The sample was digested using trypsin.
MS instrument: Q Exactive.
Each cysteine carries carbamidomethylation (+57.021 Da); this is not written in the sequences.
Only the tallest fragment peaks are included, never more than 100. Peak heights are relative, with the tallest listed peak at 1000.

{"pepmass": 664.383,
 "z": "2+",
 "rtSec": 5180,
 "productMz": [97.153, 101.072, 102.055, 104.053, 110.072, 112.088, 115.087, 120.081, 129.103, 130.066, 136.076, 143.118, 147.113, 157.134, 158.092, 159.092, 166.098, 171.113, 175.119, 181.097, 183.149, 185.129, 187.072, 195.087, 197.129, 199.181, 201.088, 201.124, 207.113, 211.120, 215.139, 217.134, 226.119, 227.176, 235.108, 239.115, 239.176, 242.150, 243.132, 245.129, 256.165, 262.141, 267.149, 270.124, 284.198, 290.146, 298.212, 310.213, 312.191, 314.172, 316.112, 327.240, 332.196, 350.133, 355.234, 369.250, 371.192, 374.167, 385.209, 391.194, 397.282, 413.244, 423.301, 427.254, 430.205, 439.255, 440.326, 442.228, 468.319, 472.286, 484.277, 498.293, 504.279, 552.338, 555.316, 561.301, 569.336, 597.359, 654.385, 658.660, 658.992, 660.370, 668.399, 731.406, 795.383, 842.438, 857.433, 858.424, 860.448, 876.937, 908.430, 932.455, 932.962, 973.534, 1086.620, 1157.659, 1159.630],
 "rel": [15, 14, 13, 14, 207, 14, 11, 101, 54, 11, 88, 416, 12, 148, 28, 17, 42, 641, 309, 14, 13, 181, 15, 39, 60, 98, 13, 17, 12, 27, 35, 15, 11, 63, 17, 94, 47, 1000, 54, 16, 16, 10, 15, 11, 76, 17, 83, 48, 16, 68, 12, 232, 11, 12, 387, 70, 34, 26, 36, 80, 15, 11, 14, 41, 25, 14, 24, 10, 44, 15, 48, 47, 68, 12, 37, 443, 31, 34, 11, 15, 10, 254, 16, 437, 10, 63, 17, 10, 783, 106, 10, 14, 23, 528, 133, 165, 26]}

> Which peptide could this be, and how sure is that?
AVALIEAVGLTDR
ID confidence: very strong

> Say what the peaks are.
102.055 [immonium E], 112.088 [immonium R-NH3], 143.118 [a2], 157.134 [internal-AL-CO], 158.092 [y1-NH3], 171.113 [b2], 175.119 [y1], 185.129 [internal-AL], 197.129 [internal-LT-H2O], 199.181 [internal-LI-CO], 201.088 [internal-EA], 215.139 [internal-LT], 227.176 [internal-LI], 242.150 [b3], 243.132 [internal-IE], 284.198 [internal-VAL], 290.146 [y2], 298.212 [internal-ALI], 314.172 [internal-IEA], 327.240 [a4], 355.234 [b4], 374.167 [y3-NH3], 391.194 [y3], 397.282 [internal-VALI], 427.254 [internal-ALIE], 440.326 [a5], 468.319 [b5], 504.279 [y4], 561.301 [y5], 597.359 [b6], 660.370 [y6], 668.399 [b7], 731.406 [y7], 842.438 [y8-H2O], 860.448 [y8], 973.534 [y9], 1086.620 [y10], 1157.659 [y11]

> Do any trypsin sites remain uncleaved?
No.

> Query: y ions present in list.
y1, y2, y3, y4, y5, y6, y7, y8, y9, y10 and y11.

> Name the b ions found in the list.
b2, b3, b4, b5, b6 and b7.